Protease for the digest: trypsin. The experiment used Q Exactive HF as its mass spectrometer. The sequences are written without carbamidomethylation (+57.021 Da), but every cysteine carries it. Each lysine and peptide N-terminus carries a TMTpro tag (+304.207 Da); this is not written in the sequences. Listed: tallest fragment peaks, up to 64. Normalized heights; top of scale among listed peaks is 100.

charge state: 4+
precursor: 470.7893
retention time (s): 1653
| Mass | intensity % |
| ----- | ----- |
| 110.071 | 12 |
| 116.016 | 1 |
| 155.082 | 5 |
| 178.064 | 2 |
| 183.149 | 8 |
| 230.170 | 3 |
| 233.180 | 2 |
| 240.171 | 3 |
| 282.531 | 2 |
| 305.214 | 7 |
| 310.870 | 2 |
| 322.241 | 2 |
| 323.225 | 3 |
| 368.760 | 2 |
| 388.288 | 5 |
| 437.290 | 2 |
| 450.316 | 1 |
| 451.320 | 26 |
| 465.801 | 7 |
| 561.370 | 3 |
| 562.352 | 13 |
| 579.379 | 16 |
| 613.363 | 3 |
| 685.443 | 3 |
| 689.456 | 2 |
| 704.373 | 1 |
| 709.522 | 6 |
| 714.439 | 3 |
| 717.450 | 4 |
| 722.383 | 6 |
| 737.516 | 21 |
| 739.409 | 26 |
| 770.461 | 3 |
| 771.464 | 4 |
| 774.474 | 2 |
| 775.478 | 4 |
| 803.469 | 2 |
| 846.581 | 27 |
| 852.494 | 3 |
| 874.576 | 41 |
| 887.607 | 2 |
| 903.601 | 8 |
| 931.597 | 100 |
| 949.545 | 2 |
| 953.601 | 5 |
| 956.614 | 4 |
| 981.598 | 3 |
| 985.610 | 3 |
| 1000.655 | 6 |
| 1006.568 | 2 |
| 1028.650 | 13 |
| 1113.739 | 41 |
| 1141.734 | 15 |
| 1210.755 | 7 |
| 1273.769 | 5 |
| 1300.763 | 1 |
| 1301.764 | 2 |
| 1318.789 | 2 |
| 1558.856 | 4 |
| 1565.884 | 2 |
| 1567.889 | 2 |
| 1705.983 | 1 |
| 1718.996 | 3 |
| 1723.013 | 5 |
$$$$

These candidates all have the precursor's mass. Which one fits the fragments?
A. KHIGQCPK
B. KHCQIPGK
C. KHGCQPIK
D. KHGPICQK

Option: D; peptide: KHGPICQK.

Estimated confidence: very strong, 99%
Interpreted peaks: [(931.597, "b3+"), (1113.739, "a5+"), (874.576, "b2+"), (846.581, "a2+"), (451.320, "y1+"), (739.409, "y3+"), (737.516, "b1+"), (579.379, "y2+"), (1141.734, "b5+"), (562.352, "y2-NH3+"), (1028.650, "b4+"), (110.071, "imm(H)"), (903.601, "a3+"), (305.214, "cleaved tag"), (709.522, "a1+"), (1000.655, "a4+"), (722.383, "y3-NH3+"), (155.082, "int. GP"), (1273.769, "a6+"), (561.370, "y2-H2O+"), (852.494, "y4+"), (1301.764, "b6+"), (949.545, "y5+"), (1006.568, "y6+")]